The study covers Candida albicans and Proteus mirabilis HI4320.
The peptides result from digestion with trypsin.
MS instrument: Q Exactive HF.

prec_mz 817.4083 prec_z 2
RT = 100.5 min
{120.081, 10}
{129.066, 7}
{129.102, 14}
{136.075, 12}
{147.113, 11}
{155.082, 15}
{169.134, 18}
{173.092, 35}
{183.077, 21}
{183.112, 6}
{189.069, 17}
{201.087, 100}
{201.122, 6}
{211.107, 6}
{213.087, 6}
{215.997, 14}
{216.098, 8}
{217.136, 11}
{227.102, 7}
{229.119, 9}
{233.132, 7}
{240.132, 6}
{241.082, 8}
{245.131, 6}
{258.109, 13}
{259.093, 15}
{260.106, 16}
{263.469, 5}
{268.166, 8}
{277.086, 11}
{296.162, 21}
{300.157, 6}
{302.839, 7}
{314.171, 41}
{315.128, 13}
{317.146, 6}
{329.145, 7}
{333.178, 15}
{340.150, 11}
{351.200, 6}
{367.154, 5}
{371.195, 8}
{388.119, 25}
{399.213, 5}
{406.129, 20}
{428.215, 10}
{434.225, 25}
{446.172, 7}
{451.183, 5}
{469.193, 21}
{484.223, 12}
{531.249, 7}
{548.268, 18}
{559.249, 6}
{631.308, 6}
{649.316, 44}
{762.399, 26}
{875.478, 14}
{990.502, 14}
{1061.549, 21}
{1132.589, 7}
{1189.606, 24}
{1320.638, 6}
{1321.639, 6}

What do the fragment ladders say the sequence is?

The neutral mass of the precursor (m/z 817.4083, 2+) is 1632.802 Da.

y-ion ladder, read starting at the C-terminus, from H2O plus a proton (19.018):
y1 147.113: +128.095 = K
y ion 333.178: +186.065 = tentatively W, or A + D, or E + G, order unknown
y ion 434.225: +101.047 = T
y ion 548.268: +114.043 = N
y ion 649.316: +101.048 = T
y ion 762.399: +113.083 = L/I
y ion 875.478: +113.079 = L/I
y ion 990.502: +115.024 = D
y ion 1061.549: +71.047 = A
y ion 1132.589: +71.040 = A
y ion 1189.606: +57.017 = G
y ion 1320.638: +131.032 = M
Gap between the last y ion and the whole peptide (MH+): 313.17 = a stretch that the mass alone does not identify

b-ion series, N-terminus onward, starting at 1.007 (a proton):
b2 201.087: +200.080 = tentatively A + E, order unknown
b3 314.171: +113.084 = L/I

Reading, N- to C-terminus: [gap 200.080]LMGAADLLTNT[gap 186.065]K (unresolved stretches are given as masses). Read L as L or I.

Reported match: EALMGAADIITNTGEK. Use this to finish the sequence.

200.080: EA, 200.080 by calculation
186.065: GE, 186.064 by calculation
The peptide's calculated mass is 1632.803 Da.

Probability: 99%
Annotation:
  129.066 int. GA
  129.102 y1-H2O+
  147.113 y1+
  173.092 a2+
  183.077 b2-H2O+
  189.069 int. MG
  201.087 b2+
  201.122 int. DI-CO
  216.098 int. TN
  217.136 int. LM-CO
  229.119 int. DI
  245.131 int. LM
  258.109 int. AAD
  260.106 int. MGA
  296.162 b3-H2O+
  300.157 int. ADI
  314.171 b3+
  315.128 int. GAAD
  317.146 int. TNT
  333.178 y3+
  371.195 int. AADI
  434.225 y4+
  484.223 b5-H2O+
  548.268 y5+
  631.308 y6-H2O+
  649.316 y6+
  762.399 y7+
  875.478 y8+
  990.502 y9+
  1061.549 y10+
  1132.589 y11+
  1189.606 y12+
  1320.638 y13+
  1321.639 y13+ 13C